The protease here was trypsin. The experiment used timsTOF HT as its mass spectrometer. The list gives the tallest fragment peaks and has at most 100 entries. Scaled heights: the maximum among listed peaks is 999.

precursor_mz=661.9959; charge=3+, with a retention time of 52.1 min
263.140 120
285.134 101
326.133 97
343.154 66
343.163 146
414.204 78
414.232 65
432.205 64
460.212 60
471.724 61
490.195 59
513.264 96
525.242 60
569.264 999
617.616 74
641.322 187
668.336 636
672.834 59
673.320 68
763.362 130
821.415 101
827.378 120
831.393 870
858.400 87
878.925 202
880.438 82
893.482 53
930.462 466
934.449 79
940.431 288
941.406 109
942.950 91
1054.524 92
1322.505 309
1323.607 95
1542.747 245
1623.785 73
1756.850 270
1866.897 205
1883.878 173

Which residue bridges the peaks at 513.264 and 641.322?
That is a gap of 128.058, so it matches glutamine (Q) (residue mass 128.059).

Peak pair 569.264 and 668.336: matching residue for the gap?
That is a gap of 99.072, so it matches valine (V) (residue mass 99.068).

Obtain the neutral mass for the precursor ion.
Neutral mass = 3 × (m/z − 1.00728) = 1982.966 Da.

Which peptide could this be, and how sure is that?
- VQDVAQGNEIVYVPC[Carbamidomethyl]HR (confidence 99%)

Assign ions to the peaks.
263.140 VY internal | 285.134 y4²⁺ | 326.133 b3-NH3 | 343.163 b3 | 513.264 b5 | 569.264 y4 | 641.322 b6 | 668.336 y5 | 763.362 y13-NH3²⁺ | 821.415 y14²⁺ | 831.393 y6 | 878.925 y15²⁺ | 930.462 y7 | 934.449 y16-NH3²⁺ | 942.950 y16²⁺ | 1054.524 b10 | 1542.747 y13 | 1623.785 y14-H2O | 1756.850 y15 | 1866.897 y16-H2O

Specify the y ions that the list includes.
y4, y5, y6, y7, y13, y14, y15 and y16.

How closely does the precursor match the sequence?
From the calculated m/z, 661.9950, an error of +1.3 ppm follows.

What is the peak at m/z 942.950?
Identity of m/z 942.950: y16²⁺ - the last 16 residues (QDVAQGNEIVYVPCHR), charge 2+.

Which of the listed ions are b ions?
b3, b5, b6 and b10.